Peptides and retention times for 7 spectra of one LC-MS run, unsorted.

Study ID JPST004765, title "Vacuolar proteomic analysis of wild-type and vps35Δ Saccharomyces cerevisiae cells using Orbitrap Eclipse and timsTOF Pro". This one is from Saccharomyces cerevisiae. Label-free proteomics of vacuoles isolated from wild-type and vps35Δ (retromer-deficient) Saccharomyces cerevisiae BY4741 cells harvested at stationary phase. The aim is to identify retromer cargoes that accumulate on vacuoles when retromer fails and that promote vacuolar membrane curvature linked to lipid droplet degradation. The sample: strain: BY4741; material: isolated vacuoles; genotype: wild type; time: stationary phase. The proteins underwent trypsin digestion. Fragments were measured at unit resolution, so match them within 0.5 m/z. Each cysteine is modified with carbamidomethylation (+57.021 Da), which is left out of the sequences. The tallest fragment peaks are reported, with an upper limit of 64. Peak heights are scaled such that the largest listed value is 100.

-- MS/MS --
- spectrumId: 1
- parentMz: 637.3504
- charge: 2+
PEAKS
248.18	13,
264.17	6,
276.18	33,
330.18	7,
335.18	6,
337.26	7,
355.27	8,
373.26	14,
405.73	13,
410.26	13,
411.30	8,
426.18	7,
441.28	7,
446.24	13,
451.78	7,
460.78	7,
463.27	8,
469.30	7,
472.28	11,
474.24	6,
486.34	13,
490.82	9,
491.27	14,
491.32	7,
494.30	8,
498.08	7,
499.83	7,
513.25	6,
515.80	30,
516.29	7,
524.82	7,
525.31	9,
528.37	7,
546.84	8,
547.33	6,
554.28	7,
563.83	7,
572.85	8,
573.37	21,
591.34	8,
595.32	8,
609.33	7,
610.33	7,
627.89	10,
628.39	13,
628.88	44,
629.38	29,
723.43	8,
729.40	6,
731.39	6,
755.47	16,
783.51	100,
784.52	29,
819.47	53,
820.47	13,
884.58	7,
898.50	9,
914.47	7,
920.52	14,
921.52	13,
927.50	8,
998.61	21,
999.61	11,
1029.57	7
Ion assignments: {"248.18": "a2", "276.18": "y2 or b2", "355.27": "y3-H2O", "373.26": "y3", "463.27": "a4", "469.30": "y4-NH3", "474.24": "b4-NH3", "486.34": "y4", "491.27": "b4", "563.83": "y10++", "573.37": "y5", "628.39": "precursor-H2O++", "783.51": "y7", "784.52": "y7 isotope", "998.61": "y9 or b9"}
Assignment: FQNTPLSLPTR
Chance of being right: 99%
Competing matches: -
Elution time: 16.3 minutes

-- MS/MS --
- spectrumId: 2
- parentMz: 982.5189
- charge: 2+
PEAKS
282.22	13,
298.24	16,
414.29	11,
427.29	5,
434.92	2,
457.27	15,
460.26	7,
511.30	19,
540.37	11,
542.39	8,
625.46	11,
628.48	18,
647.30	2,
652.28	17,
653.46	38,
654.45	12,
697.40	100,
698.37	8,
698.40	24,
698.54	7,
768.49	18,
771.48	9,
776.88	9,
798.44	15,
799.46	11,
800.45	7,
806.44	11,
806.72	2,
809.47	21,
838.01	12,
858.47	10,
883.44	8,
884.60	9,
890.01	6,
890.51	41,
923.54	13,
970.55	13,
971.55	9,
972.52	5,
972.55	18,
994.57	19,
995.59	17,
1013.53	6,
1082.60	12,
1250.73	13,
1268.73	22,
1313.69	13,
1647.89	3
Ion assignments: {"298.24": "b3", "414.29": "y4", "427.29": "b4", "540.37": "b5", "625.46": "a6", "647.30": "y13-H2O++", "653.46": "b6", "654.45": "b6 isotope", "697.40": "y7", "698.37": "y7 isotope", "768.49": "b7", "798.44": "y8", "883.44": "b8", "890.51": "y17++", "970.55": "b9", "971.55": "b9 isotope", "994.57": "y10"}
Assignment: ALLELLDDSPVTPGEARPA
Chance of being right: 99%
Competing matches: -
Elution time: 22.7 minutes

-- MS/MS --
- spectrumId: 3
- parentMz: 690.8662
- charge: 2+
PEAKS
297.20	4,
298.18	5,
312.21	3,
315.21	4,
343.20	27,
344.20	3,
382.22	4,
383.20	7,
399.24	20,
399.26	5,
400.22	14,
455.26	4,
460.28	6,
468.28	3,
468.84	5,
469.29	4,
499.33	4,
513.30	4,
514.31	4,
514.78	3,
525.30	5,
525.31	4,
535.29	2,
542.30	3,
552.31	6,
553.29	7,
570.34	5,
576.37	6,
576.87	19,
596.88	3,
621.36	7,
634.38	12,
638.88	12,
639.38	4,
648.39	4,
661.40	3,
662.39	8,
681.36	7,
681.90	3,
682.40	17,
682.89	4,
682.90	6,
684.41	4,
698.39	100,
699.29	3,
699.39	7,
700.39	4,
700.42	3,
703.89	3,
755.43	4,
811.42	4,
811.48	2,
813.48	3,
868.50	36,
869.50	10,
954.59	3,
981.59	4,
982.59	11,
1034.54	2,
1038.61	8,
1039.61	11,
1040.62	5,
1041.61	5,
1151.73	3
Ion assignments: {"312.21": "y2", "315.21": "a3", "343.20": "b3", "383.20": "b4-NH3", "399.24": "y3", "400.22": "b4", "513.30": "b5", "542.30": "a6", "552.31": "b6-H2O", "553.29": "b6-NH3", "570.34": "b6", "576.37": "y11++", "681.36": "y6-NH3", "698.39": "y6", "699.29": "y6 isotope", "811.42": "y7", "868.50": "y8", "869.50": "b9", "954.59": "a10", "981.59": "y9", "982.59": "b10", "1038.61": "y10", "1041.61": "a11", "1151.73": "y11"}
Assignment: NDIGLGIGEISHR
Chance of being right: 99%
Competing matches: -
Elution time: 15.6 minutes

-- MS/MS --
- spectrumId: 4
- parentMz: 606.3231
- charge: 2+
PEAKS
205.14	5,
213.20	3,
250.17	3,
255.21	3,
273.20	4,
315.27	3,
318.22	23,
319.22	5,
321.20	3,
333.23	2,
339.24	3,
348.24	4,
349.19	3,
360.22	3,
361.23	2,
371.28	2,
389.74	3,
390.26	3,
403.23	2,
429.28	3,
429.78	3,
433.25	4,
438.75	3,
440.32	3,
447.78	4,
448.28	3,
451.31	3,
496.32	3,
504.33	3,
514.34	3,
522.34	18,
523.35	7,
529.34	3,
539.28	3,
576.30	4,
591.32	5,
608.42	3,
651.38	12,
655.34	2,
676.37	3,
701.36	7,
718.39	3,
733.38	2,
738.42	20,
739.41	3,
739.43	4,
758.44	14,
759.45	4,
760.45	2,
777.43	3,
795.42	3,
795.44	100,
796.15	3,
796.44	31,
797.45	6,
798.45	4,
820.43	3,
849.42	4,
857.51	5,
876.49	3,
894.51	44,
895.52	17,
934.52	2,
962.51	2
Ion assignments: {"205.14": "b2", "318.22": "b3", "321.20": "y2-NH3", "433.25": "y3-H2O", "451.31": "y3", "522.34": "y4", "523.35": "y4 isotope", "651.38": "y5", "733.38": "a8", "738.42": "y6", "739.41": "y6 isotope", "777.43": "y7-H2O", "795.44": "y7", "876.49": "y8-H2O", "894.51": "y8", "895.52": "y8 isotope"}
Assignment: GFLVGSEALYR
Chance of being right: 99%
Competing matches: -
Elution time: 18.5 minutes

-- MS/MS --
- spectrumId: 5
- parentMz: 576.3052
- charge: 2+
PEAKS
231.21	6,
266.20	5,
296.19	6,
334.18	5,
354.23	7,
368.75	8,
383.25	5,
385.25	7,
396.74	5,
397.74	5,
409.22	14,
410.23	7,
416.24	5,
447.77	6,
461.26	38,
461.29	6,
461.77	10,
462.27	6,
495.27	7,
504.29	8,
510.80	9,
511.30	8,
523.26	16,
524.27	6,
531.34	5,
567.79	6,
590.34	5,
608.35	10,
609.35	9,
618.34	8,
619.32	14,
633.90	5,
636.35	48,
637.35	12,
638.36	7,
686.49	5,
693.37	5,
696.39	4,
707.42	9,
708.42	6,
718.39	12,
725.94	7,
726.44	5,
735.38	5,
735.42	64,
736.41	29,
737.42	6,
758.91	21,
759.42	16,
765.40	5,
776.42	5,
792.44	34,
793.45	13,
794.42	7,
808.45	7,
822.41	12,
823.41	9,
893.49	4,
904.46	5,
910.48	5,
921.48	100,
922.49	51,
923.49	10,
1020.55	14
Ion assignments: {"231.21": "y2", "266.20": "a3", "409.22": "b4", "461.26": "b9++", "495.27": "a5", "510.80": "b10++", "523.26": "b5", "524.27": "b5 isotope", "608.35": "a6", "618.34": "b6-H2O", "619.32": "b6-NH3", "636.35": "b6", "637.35": "b6 isotope", "707.42": "a7", "718.39": "b7-NH3", "726.44": "y7-NH3", "735.42": "b7", "736.41": "b7 isotope", "792.44": "b8", "793.45": "b8 isotope", "893.49": "a9", "904.46": "b9-NH3", "921.48": "b9", "922.49": "b9 isotope", "1020.55": "b10"}
Assignment: VGHDNLVGEVI
Chance of being right: 99%
Competing matches: -
Elution time: 17.6 minutes

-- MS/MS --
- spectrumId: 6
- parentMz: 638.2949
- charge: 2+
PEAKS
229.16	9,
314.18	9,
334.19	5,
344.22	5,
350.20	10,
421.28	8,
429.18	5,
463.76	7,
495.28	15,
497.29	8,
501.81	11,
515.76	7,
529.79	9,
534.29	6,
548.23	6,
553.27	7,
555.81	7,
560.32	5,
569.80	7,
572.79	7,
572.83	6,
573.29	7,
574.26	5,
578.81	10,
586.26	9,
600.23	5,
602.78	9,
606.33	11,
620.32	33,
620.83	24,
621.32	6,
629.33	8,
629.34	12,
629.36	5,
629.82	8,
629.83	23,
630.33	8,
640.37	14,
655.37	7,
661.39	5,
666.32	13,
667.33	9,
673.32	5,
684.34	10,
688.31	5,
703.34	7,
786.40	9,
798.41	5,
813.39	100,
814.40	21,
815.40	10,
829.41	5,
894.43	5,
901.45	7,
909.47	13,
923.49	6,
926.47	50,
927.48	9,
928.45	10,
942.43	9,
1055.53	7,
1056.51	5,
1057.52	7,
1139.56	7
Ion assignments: {"350.20": "y3", "578.81": "b10++", "629.34": "precursor-H2O++", "666.32": "b6", "667.33": "y6", "813.39": "b7", "814.40": "b7 isotope", "909.47": "b8-NH3", "926.47": "b8", "927.48": "b8 isotope", "1055.53": "b9", "1056.51": "b9 isotope", "1139.56": "b10-NH3"}
Assignment: INHEDGFIETT
Chance of being right: 99%
Competing matches: -
Elution time: 13.1 minutes

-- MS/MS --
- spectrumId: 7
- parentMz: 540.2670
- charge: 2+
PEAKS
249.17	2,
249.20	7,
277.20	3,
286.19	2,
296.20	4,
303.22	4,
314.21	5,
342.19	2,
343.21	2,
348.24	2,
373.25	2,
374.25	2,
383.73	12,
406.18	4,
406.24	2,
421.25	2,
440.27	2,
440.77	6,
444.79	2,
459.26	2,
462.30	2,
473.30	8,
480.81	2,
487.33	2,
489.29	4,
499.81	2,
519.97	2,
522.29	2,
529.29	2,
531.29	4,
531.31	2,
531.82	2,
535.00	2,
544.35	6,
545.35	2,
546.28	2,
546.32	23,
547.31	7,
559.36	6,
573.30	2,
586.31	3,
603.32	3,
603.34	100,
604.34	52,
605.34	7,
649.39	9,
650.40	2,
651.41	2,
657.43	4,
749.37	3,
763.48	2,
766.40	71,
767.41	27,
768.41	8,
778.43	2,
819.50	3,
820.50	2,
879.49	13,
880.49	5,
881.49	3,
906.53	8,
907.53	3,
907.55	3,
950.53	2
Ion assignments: {"296.20": "b3-H2O", "303.22": "y2", "314.21": "b3", "383.73": "y6++", "440.27": "y7++", "459.26": "b4-H2O", "489.29": "y3", "531.31": "precursor-H2O++", "546.32": "y4", "547.31": "y4 isotope", "573.30": "b6-H2O", "586.31": "y5-NH3", "603.34": "y5", "604.34": "y5 isotope", "766.40": "y6", "767.41": "y6 isotope", "879.49": "y7", "880.49": "y7 isotope", "950.53": "y8"}
Assignment: EALYGGWQR
Chance of being right: 99%
Competing matches: -
Elution time: 13.9 minutes